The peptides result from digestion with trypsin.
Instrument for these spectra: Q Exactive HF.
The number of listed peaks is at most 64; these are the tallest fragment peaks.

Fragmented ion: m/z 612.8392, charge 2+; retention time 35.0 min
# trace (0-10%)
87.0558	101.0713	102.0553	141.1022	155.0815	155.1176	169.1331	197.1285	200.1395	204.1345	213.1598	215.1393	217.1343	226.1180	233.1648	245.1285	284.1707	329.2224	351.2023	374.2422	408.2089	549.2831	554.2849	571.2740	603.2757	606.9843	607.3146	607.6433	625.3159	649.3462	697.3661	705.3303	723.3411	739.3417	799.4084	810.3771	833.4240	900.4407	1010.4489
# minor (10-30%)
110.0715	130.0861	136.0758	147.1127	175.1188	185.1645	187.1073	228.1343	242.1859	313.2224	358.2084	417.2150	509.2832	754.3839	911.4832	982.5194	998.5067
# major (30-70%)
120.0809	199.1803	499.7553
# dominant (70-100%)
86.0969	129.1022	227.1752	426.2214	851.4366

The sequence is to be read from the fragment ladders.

Precursor record: m/z 612.8392 | charge 2+ | neutral mass 1223.664 Da.

Stepping through the y ions from the C-terminus, beginning from water plus a proton (19.018):
y1 147.1127: +128.0949 = K
y2 284.1707: +137.0580 = H
y4 509.2832: +225.1125 = a gap (could be P + Q, in either order)
y6 697.3661: +188.0829 = a gap (could be S + T, in either order)
y7 754.3839: +57.0178 = G
y8 851.4366: +97.0527 = P
y9 998.5067: +147.0701 = F
Between the last y ion and the whole peptide (MH+): 226.16 = perhaps L/I + L/I

b ions in order from the N-terminus, measured from a proton (1.007):
b2 227.1752: +226.1679 = perhaps L/I + L/I
b3 374.2422: +147.0670 = F

Reading, N- to C-terminus: [gap 226.1679]FPG[gap 188.0829][gap 225.1125]HK (unresolved stretches are given as masses).

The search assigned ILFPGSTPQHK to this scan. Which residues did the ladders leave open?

IL accounts for the 226.1679 gap (calc. 226.168).
ST accounts for the 188.0829 gap (calc. 188.080).
PQ accounts for the 225.1125 gap (calc. 225.111).
Its calculated mass is 1223.666 Da, and the precursor gives 1223.664.

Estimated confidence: confident, 99%
Assignments:
m/z 147.1127: y1
m/z 284.1707: y2
m/z 509.2832: y4
m/z 697.3661: y6
m/z 754.3839: y7
m/z 851.4366: y8
m/z 426.2214: y8^2+
m/z 998.5067: y9
m/z 499.7553: y9^2+
m/z 227.1752: b2
m/z 374.2422: b3
m/z 129.1022: y1-18
m/z 130.0861: y1-17
m/z 833.4240: y8-18
m/z 417.2150: y8-18^2+
m/z 199.1803: a2
m/z 155.0815: PG internal
m/z 217.1343: FP-28 internal
m/z 226.1180: PQ internal
m/z 245.1285: FP internal
m/z 86.0969: imm(L/I)
m/z 101.0713: imm(Q)
m/z 110.0715: imm(H)
m/z 120.0809: imm(F)